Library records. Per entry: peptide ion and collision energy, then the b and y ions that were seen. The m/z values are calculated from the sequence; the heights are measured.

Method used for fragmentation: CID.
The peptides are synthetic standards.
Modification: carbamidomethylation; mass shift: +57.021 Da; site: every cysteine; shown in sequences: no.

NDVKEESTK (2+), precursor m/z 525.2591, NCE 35
229.124: 1 <b(4)++>
230.077: 17 <b(2)>
248.160: 4 <y(2)>
297.142: 2 <y(5)++>
329.146: 22 <b(3)>
335.193: 15 <y(3)>
358.167: 4 <b(6)++>
361.190: 7 <y(6)++>
401.682: 4 <b(7)++>
410.724: 100 <y(7)++>
452.206: 11 <b(8)++>
457.241: 4 <b(4)>
464.235: 15 <y(4)>
468.238: 30 <y(8)++>
586.283: 9 <b(5)>
593.278: 41 <y(5)>
715.326: 11 <b(6)>
721.373: 49 <y(6)>
802.358: 4 <b(7)>
820.441: 29 <y(7)>
903.405: 7 <b(8)>
935.468: 1 <y(8)>

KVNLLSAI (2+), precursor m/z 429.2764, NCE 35
132.102: 16 <y(1)>
203.139: 11 <y(2)>
228.152: 2 <b(4)++>
228.171: 2 <b(2)>
284.694: 1 <b(5)++>
290.171: 34 <y(3)>
328.211: 1 <b(6)++>
342.214: 6 <b(3)>
363.729: 10 <b(7)++>
403.255: 19 <y(4)>
455.298: 20 <b(4)>
516.339: 7 <y(5)>
568.382: 65 <b(5)>
630.382: 4 <y(6)>
655.414: 22 <b(6)>
726.451: 100 <b(7)>
729.451: 1 <y(7)>

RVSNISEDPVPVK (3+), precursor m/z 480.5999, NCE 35
147.113: 5 <y(1)>
172.108: 1 <b(3)++>
172.121: 1 <y(3)++>
229.130: 1 <b(4)++>
246.181: 2 <y(2)>
256.177: 1 <b(2)>
270.181: 23 <y(5)++>
285.672: 24 <b(5)++>
327.695: 19 <y(6)++>
329.188: 88 <b(6)++>
343.209: 57 <b(3)>
343.234: 57 <y(3)>
392.216: 26 <y(7)++>
393.709: 14 <b(7)++>
435.732: 75 <y(8)++>
442.302: 15 <y(4)>
451.222: 67 <b(8)++>
457.252: 60 <b(4)>
492.274: 4 <y(9)++>
499.749: 13 <b(9)++>
539.355: 85 <y(5)>
549.283: 77 <b(10)++>
549.295: 77 <y(10)++>
570.336: 100 <b(5)>
592.812: 2 <y(11)++>
597.809: 5 <b(11)++>
642.346: 1 <y(12)++>
647.344: 29 <b(12)++>
654.382: 86 <y(6)>
657.368: 32 <b(6)>
783.425: 70 <y(7)>
786.410: 8 <b(7)>
870.457: 44 <y(8)>
901.437: 10 <b(8)>
983.541: 1 <y(9)>
998.490: 1 <b(9)>
1097.559: 1 <b(10)>
1097.584: 1 <y(10)>

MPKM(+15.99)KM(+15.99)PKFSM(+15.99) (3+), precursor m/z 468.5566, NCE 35
166.053: 14 <y(1)>
229.101: 3 <b(2)>
253.085: 2 <y(2)>
264.628: 1 <y(4)++>
313.154: 5 <y(5)++>
316.667: 2 <b(5)++>
357.195: 1 <b(3)>
386.672: 12 <y(6)++>
390.184: 12 <b(6)++>
400.154: 2 <y(3)>
438.711: 5 <b(7)++>
502.758: 2 <b(8)++>
504.231: 1 <b(4)>
524.237: 4 <y(8)++>
528.249: 1 <y(4)>
576.292: 2 <b(9)++>
588.285: 17 <y(9)++>
619.808: 15 <b(10)++>
625.301: 24 <y(5)>
632.326: 9 <b(5)>
636.811: 100 <y(10)++>
772.337: 4 <y(6)>
779.361: 1 <b(6)>
876.414: 1 <b(7)>
900.432: 1 <y(7)>
1004.509: 1 <b(8)>
1047.467: 1 <y(8)>

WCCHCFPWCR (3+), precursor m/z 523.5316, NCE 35
168.078: 1 <y(2)++>
175.119: 5 <y(1)>
261.118: 1 <y(3)++>
309.644: 37 <y(4)++>
322.607: 2 <b(4)++>
335.150: 7 <y(2)>
347.117: 6 <b(2)>
383.179: 5 <y(5)++>
402.622: 6 <b(5)++>
463.194: 11 <y(6)++>
476.157: 31 <b(6)++>
507.148: 3 <b(3)>
521.229: 2 <y(3)>
531.723: 4 <y(7)++>
611.739: 46 <y(8)++>
618.282: 100 <y(4)>
644.207: 5 <b(4)>
691.754: 49 <y(9)++>
697.738: 1 <b(9)++>
765.350: 11 <y(5)>
804.237: 3 <b(5)>
925.381: 2 <y(6)>
951.306: 6 <b(6)>
1062.440: 1 <y(7)>
1234.438: 1 <b(8)>

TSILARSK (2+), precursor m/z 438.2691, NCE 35
147.113: 12 <y(1)>
189.087: 16 <b(2)>
231.145: 1 <y(4)++>
234.145: 9 <y(2)>
287.687: 7 <y(5)++>
302.171: 17 <b(3)>
344.229: 74 <y(6)++>
365.216: 8 <b(7)++>
387.745: 32 <y(7)++>
390.246: 17 <y(3)>
461.283: 74 <y(4)>
486.292: 5 <b(5)>
574.367: 100 <y(5)>
642.393: 8 <b(6)>
687.451: 38 <y(6)>
729.425: 23 <b(7)>
774.483: 4 <y(7)>

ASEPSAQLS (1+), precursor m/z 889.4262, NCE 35
288.119: 1 <b(3)>
347.193: 2 <y(3)>
385.172: 1 <b(4)>
418.230: 2 <y(4)>
472.204: 1 <b(5)>
505.262: 1 <y(5)>
543.241: 10 <b(6)>
602.314: 87 <y(6)>
671.299: 38 <b(7)>
731.357: 12 <y(7)>
784.384: 100 <b(8)>
818.389: 1 <y(8)>

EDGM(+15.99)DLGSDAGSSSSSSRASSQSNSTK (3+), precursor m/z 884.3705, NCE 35
302.098: 1 <b(3)>
332.667: 1 <y(6)++>
335.193: 1 <y(3)>
376.183: 1 <y(7)++>
449.134: 1 <b(4)>
449.235: 1 <y(4)>
455.217: 1 <y(9)++>
533.268: 1 <y(10)++>
536.267: 1 <y(5)>
564.161: 1 <b(5)>
620.300: 2 <y(12)++>
663.816: 2 <y(13)++>
664.326: 2 <y(6)>
677.245: 3 <b(6)>
707.332: 2 <y(14)++>
734.266: 1 <b(7)>
750.848: 5 <y(15)++>
751.358: 5 <y(7)>
794.364: 4 <y(16)++>
821.298: 1 <b(8)>
822.875: 17 <y(17)++>
838.390: 1 <y(8)>
858.393: 16 <y(18)++>
871.842: 1 <b(18)++>
907.361: 2 <b(19)++>
909.427: 1 <y(9)>
915.907: 14 <y(19)++>
936.325: 1 <b(9)>
950.877: 1 <b(20)++>
959.423: 15 <y(20)++>
987.933: 100 <y(21)++>
994.393: 1 <b(21)++>
1007.362: 1 <b(10)>
1065.528: 1 <y(10)>
1151.416: 1 <b(12)>
1152.560: 1 <y(11)>
1175.507: 1 <y(24)++>
1202.475: 1 <b(25)++>
1204.017: 1 <y(25)++>
1238.448: 1 <b(13)>
1239.592: 1 <y(12)>
1252.999: 1 <b(26)++>
1325.480: 1 <b(14)>
1326.624: 1 <y(13)>
1412.512: 1 <b(15)>
1413.656: 1 <y(14)>
1499.544: 1 <b(16)>
1500.688: 1 <y(15)>
1586.576: 1 <b(17)>

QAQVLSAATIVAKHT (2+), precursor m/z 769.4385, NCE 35
257.124: 24 <y(2)>
328.162: 14 <b(3)>
385.219: 13 <y(3)>
385.232: 13 <y(7)++>
427.230: 13 <b(4)>
456.257: 26 <y(4)>
456.269: 26 <y(9)++>
540.314: 15 <b(5)>
555.325: 36 <y(5)>
556.327: 18 <y(11)++>
605.861: 4 <y(12)++>
627.346: 8 <b(6)>
641.380: 8 <b(13)++>
668.409: 12 <y(6)>
669.891: 30 <y(13)++>
698.383: 12 <b(7)>
705.409: 12 <y(14)++>
709.909: 37 <b(14)++>
769.420: 1 <b(8)>
769.457: 1 <y(7)>
840.494: 32 <y(8)>
870.468: 7 <b(9)>
911.531: 35 <y(9)>
983.552: 4 <b(10)>
998.563: 100 <y(10)>
1082.620: 8 <b(11)>
1111.647: 59 <y(11)>
1153.658: 7 <b(12)>
1210.715: 21 <y(12)>
1281.753: 8 <b(13)>
1338.774: 6 <y(13)>

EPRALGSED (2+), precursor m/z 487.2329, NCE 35
227.103: 9 <b(2)>
263.087: 62 <y(2)>
284.166: 1 <b(5)++>
350.119: 38 <y(3)>
356.193: 3 <b(7)++>
374.185: 1 <y(7)++>
383.204: 3 <b(3)>
407.141: 100 <y(4)>
420.714: 64 <b(8)++>
422.712: 3 <y(8)++>
454.241: 6 <b(4)>
520.225: 43 <y(5)>
567.325: 13 <b(5)>
591.262: 7 <y(6)>
624.346: 5 <b(6)>
711.378: 9 <b(7)>
747.363: 4 <y(7)>
840.421: 9 <b(8)>
844.416: 1 <y(8)>

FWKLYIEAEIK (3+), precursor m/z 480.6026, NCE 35
147.113: 21 <y(1)>
195.123: 3 <y(3)++>
260.197: 40 <y(2)>
288.171: 5 <b(4)++>
295.163: 8 <y(5)++>
334.155: 34 <b(2)>
351.705: 31 <y(6)++>
369.702: 13 <b(5)++>
389.239: 18 <y(3)>
426.244: 38 <b(6)++>
433.237: 15 <y(7)++>
460.277: 51 <y(4)>
462.250: 92 <b(3)>
489.779: 18 <y(8)++>
490.766: 16 <b(7)++>
526.284: 10 <b(8)++>
553.826: 60 <y(9)++>
575.334: 15 <b(4)>
589.319: 100 <y(5)>
590.805: 46 <b(9)++>
646.866: 80 <y(10)++>
647.348: 80 <b(10)++>
702.403: 30 <y(6)>
738.397: 23 <b(5)>
851.481: 8 <b(6)>
865.467: 3 <y(7)>
978.551: 4 <y(8)>
980.524: 3 <b(7)>
1051.561: 2 <b(8)>
1106.646: 1 <y(9)>
1180.604: 3 <b(9)>

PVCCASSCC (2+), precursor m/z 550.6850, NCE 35
179.048: 18 <y(1)>
197.128: 1 <b(2)>
339.079: 38 <y(2)>
357.159: 11 <b(3)>
426.111: 100 <y(3)>
513.143: 76 <y(4)>
517.190: 12 <b(4)>
584.180: 9 <y(5)>
588.227: 62 <b(5)>
675.259: 98 <b(6)>
744.211: 24 <y(6)>
762.291: 25 <b(7)>
922.322: 49 <b(8)>

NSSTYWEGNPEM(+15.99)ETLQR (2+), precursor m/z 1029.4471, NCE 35
289.114: 1 <b(3)>
303.178: 2 <y(2)>
390.162: 1 <b(4)>
416.262: 6 <y(3)>
510.245: 1 <y(8)++>
517.309: 14 <y(4)>
553.225: 3 <b(5)>
567.266: 1 <y(9)++>
595.777: 1 <y(10)++>
646.352: 10 <y(5)>
660.298: 1 <y(11)++>
739.305: 7 <b(6)>
753.338: 7 <y(12)++>
793.387: 11 <y(6)>
834.870: 7 <y(13)++>
868.347: 12 <b(7)>
885.394: 7 <y(14)++>
922.430: 4 <y(7)>
925.369: 5 <b(8)>
928.910: 8 <y(15)++>
972.426: 1 <y(16)++>
1019.483: 100 <y(8)>
1039.412: 4 <b(9)>
1133.526: 20 <y(9)>
1136.464: 1 <b(10)>
1190.547: 79 <y(10)>
1265.507: 3 <b(11)>
1319.590: 43 <y(11)>
1412.542: 3 <b(12)>
1505.669: 34 <y(12)>
1541.585: 3 <b(13)>
1642.633: 2 <b(14)>
1668.732: 7 <y(13)>
1755.717: 2 <b(15)>
1769.780: 1 <y(14)>
1856.812: 1 <y(15)>
1883.775: 3 <b(16)>